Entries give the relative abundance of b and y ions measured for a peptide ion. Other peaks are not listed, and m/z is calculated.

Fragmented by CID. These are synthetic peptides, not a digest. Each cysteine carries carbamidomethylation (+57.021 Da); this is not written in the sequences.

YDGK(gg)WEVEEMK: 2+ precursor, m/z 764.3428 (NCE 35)
    278.1533:15 "y(2)"
    279.0975:5 "b(2)"
    336.1190:2 "b(3)"
    407.1959:10 "y(3)"
    536.2385:32 "y(4)"
    561.2485:2 "b(8)++"
    578.2569:35 "b(4)"
    596.7870:12 "y(8)++"
    625.7698:69 "b(9)++"
    635.3069:31 "y(5)"
    682.8112:11 "y(10)++"
    691.2901:1 "b(10)++"
    893.3788:14 "b(6)"
    950.4288:100 "y(7)"
    992.4472:22 "b(7)"
    1121.4899:11 "b(8)"
    1192.5667:2 "y(8)"
    1249.5881:9 "y(9)"
    1250.5323:16 "b(9)"
    1364.6151:2 "y(10)"
    1381.5729:9 "b(10)"

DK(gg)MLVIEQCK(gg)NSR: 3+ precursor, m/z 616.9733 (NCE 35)
    245.1099:5 "b(3)++"
    262.1510:12 "y(2)"
    309.6695:5 "y(4)++"
    358.1721:24 "b(2)"
    376.1939:27 "y(3)"
    389.6849:12 "y(5)++"
    453.7141:20 "y(6)++"
    472.2495:7 "b(7)++"
    489.2126:27 "b(3)"
    518.2355:34 "y(7)++"
    536.2788:5 "b(8)++"
    574.7775:78 "y(8)++"
    602.2966:29 "b(4)"
    624.3117:22 "y(9)++"
    680.8537:83 "y(10)++"
    701.3651:46 "b(5)"
    737.3630:24 "b(10)++"
    746.3740:100 "y(11)++"
    778.3624:49 "y(5)"
    794.3845:5 "b(11)++"
    814.4492:37 "b(6)"
    837.9005:7 "b(12)++"
    906.4210:27 "y(6)"
    943.4917:15 "b(7)"
    1035.4636:15 "y(7)"
    1071.5503:2 "b(8)"
    1148.5477:5 "y(8)"

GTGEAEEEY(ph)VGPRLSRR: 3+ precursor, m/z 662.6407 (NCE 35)
    345.1405:4 "b(4)"
    392.7487:5 "y(6)++"
    416.1776:2 "b(5)"
    421.2594:12 "y(7)++"
    470.7936:6 "y(8)++"
    531.3362:2 "y(4)"
    545.2202:1 "b(6)"
    592.3084:12 "y(9)++"
    656.8297:13 "y(10)++"
    721.3510:37 "y(11)++"
    728.2930:2 "b(13)++"
    784.4901:1 "y(6)"
    785.8723:51 "y(12)++"
    803.3054:3 "b(8)"
    821.3909:91 "y(13)++"
    885.9122:10 "y(14)++"
    906.4016:3 "b(16)++"
    914.4229:100 "y(15)++"
    1046.3351:1 "b(9)"
    1145.4034:2 "b(10)"

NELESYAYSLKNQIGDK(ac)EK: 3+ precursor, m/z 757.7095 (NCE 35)
    244.0928:6 "b(2)"
    357.1768:6 "b(3)"
    446.2609:2 "y(3)"
    486.2195:3 "b(4)"
    487.2511:1 "y(8)++"
    551.2986:3 "y(9)++"
    607.8406:1 "y(10)++"
    618.3093:11 "y(5)"
    651.3566:3 "y(11)++"
    731.3934:4 "y(6)"
    732.8883:8 "y(12)++"
    736.3148:2 "b(6)"
    768.4069:7 "y(13)++"
    770.8676:3 "b(13)++"
    807.3519:1 "b(7)"
    827.4096:5 "b(14)++"
    849.9385:9 "y(14)++"
    893.4545:30 "y(15)++"
    957.9758:62 "y(16)++"
    970.4153:1 "b(8)"
    973.4949:3 "y(8)"
    1014.5178:100 "y(17)++"
    1063.0078:2 "b(18)++"
    1079.0392:2 "y(18)++"

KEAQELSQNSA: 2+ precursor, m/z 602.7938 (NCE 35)
    177.0870:2 "y(2)"
    258.1448:2 "b(2)"
    291.1299:8 "y(3)"
    329.1819:5 "b(3)"
    419.1885:7 "y(4)"
    457.2405:10 "b(4)"
    506.2205:51 "y(5)"
    514.7540:13 "b(9)++"
    558.2700:100 "b(10)++"
    586.2831:25 "b(5)"
    619.3046:12 "y(6)"
    699.3672:76 "b(6)"
    748.3472:11 "y(7)"
    786.3992:18 "b(7)"
    876.4058:5 "y(8)"
    914.4578:22 "b(8)"
    947.4429:4 "y(9)"
    1028.5007:13 "b(9)"

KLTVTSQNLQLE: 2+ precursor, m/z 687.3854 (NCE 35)
    242.1863:7 "b(2)"
    261.1445:31 "y(2)"
    343.2340:7 "b(3)"
    389.2031:10 "y(3)"
    442.3024:26 "b(4)"
    493.2875:5 "b(9)++"
    502.2871:5 "y(4)"
    543.3501:14 "b(5)"
    557.3168:26 "b(10)++"
    613.8588:100 "b(11)++"
    616.3301:10 "y(5)"
    630.3821:24 "b(6)"
    744.3887:5 "y(6)"
    758.4407:5 "b(7)"
    831.4207:14 "y(7)"
    872.4836:17 "b(8)"
    932.4683:26 "y(8)"
    985.5677:33 "b(9)"
    1031.5367:12 "y(9)"
    1113.6262:90 "b(10)"
    1132.5845:5 "y(10)"
    1226.7103:5 "b(11)"

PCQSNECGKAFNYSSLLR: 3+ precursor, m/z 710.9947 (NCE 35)
    258.0907:17 "b(2)"
    288.2030:2 "y(2)"
    369.7109:16 "y(6)++"
    386.1493:13 "b(3)"
    401.2871:3 "y(3)"
    426.7323:3 "y(7)++"
    473.1813:6 "b(4)"
    488.3191:11 "y(4)"
    500.2665:3 "y(8)++"
    566.7291:15 "b(10)++"
    575.3511:41 "y(5)"
    587.2242:6 "b(5)"
    599.8326:14 "y(10)++"
    628.3433:18 "y(11)++"
    640.2634:13 "b(11)++"
    697.2848:13 "b(12)++"
    716.2668:7 "b(6)"
    738.4145:35 "y(6)"
    772.8799:9 "y(13)++"
    778.8165:5 "b(13)++"
    822.3325:7 "b(14)++"
    829.9014:20 "y(14)++"
    852.4574:51 "y(7)"
    865.8485:5 "b(15)++"
    873.4174:81 "y(15)++"
    876.2975:11 "b(7)"
    922.3906:13 "b(16)++"
    933.3189:8 "b(8)"
    937.4467:100 "y(16)++"
    978.9326:2 "b(17)++"
    999.5258:46 "y(8)"
    1017.4620:71 "y(17)++"
    1061.4139:10 "b(9)"
    1070.5629:39 "y(9)"
    1132.4510:2 "b(10)"
    1198.6578:1 "y(10)"
    1255.6793:4 "y(11)"
    1279.5194:1 "b(11)"

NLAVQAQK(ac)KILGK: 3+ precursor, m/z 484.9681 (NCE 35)
    228.1343:10 "b(2)"
    299.1714:4 "b(3)"
    398.2398:1 "b(4)"
    464.3029:1 "y(8)++"
    528.3322:6 "y(9)++"
    577.8664:20 "y(10)++"
    613.3850:100 "y(11)++"
    669.9270:2 "y(12)++"

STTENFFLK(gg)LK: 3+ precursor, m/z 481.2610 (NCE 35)
    147.1128:2 "y(1)"
    189.0870:14 "b(2)"
    251.6710:3 "y(3)++"
    260.1969:15 "y(2)"
    308.2130:11 "y(4)++"
    381.7473:22 "y(5)++"
    455.2815:3 "y(6)++"
    502.3347:50 "y(3)"
    512.3029:4 "y(7)++"
    533.2202:6 "b(5)"
    576.8242:5 "y(8)++"
    591.7931:5 "b(9)++"
    615.4188:60 "y(4)"
    627.3481:100 "y(9)++"
    648.3351:2 "b(10)++"
    677.8719:5 "y(10)++"
    680.2886:18 "b(6)"
    762.4872:12 "y(5)"
    827.3570:7 "b(7)"
    1023.5986:1 "y(7)"

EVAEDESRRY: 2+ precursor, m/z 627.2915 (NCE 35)
    229.1183:7 "b(2)"
    338.1823:15 "y(2)"
    355.6826:100 "y(5)++"
    413.1961:37 "y(6)++"
    429.1980:7 "b(4)"
    477.7174:7 "y(7)++"
    513.2360:11 "y(8)++"
    536.7545:85 "b(9)++"
    544.2249:11 "b(5)"
    562.7702:81 "y(9)++"
    581.3154:22 "y(4)"
    710.3580:19 "y(5)"
    825.3849:4 "y(6)"
    916.4007:7 "b(8)"

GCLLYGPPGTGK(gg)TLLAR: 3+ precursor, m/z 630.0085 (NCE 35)
    218.0594:9 "b(2)"
    246.1561:2 "y(2)"
    331.1435:22 "b(3)"
    359.2401:4 "y(3)"
    408.2585:1 "y(6)++"
    436.7693:3 "y(7)++"
    444.2275:19 "b(4)"
    472.3242:5 "y(4)"
    487.2931:2 "y(8)++"
    515.8038:4 "y(9)++"
    564.3302:14 "y(10)++"
    573.3719:9 "y(5)"
    607.2908:30 "b(5)"
    612.8566:82 "y(11)++"
    641.3673:100 "y(12)++"
    658.3268:3 "b(12)++"
    664.3123:15 "b(6)"
    708.8506:8 "b(13)++"
    722.8990:87 "y(13)++"
    761.3651:1 "b(7)"
    765.3927:4 "b(14)++"
    779.4410:53 "y(14)++"
    815.5098:3 "y(6)"
    821.9347:2 "b(15)++"
    835.9830:29 "y(15)++"
    858.4178:2 "b(8)"
    872.5312:3 "y(7)"
    1016.4870:1 "b(10)"
    1030.6003:2 "y(9)"
    1127.6531:2 "y(10)"